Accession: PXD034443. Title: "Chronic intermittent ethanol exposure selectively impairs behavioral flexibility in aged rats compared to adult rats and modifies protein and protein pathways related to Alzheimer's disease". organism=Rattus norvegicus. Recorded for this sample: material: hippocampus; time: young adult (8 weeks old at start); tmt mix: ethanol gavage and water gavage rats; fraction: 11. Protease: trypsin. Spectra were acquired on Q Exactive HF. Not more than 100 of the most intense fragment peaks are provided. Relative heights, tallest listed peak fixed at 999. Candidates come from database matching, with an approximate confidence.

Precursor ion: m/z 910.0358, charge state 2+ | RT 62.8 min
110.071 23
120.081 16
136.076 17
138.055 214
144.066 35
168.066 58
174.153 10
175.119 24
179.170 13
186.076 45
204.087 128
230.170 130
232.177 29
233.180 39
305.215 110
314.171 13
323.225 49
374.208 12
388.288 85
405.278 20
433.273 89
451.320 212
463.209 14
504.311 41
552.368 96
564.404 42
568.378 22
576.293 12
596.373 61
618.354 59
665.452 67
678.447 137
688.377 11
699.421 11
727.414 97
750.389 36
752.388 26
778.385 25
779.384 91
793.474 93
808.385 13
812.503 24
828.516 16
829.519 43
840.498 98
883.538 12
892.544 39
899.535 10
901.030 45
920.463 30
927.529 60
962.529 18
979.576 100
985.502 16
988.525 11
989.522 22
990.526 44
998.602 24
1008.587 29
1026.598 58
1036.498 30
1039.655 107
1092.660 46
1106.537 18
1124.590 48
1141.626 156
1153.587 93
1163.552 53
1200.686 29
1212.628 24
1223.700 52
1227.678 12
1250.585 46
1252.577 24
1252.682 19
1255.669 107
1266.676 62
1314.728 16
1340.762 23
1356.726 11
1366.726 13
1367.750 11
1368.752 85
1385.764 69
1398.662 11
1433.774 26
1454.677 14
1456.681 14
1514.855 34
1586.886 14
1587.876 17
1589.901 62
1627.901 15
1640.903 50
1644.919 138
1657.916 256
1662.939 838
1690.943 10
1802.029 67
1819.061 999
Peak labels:
451.320	y1
564.404	y2
678.447	y3
793.474	y4
892.544	y5
979.576	y6
1092.660	y7
1223.700	y8
596.373	b2
727.414	b3
840.498	b4
927.529	b5
1026.598	b6
1141.626	b7
1255.669	b8
1368.752	b9
1008.587	b6-H2O
1124.590	b7-NH3
568.378	a2
699.421	a3
812.503	a4
899.535	a5
998.602	a6
1227.678	a8
1340.762	a9
901.030	prec-H2O²⁺
1819.061	prec
136.076	immonium Y
305.215	whole tag
Call: K(+304.21)YMLSVDNLK(+304.21), probability 85%; (+304.21)-KYMLSVDNLK(+304.21), probability 10%
Mods: a TMTpro tag on K1 and a TMTpro tag on K10; Elemental formula: C70[13C]14H141N15[15N]4O22S; Calculated mass: 1818.0570 Da; Mass error: +0.0 ppm; Cleavages seen: 8 of 9; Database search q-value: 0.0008; Source protein: Dynamin-1 (Dnm1, P21575); Location: 562-571; Measured neutral mass: 1818.057 Da; Residues the ladder does not order: K1-Y2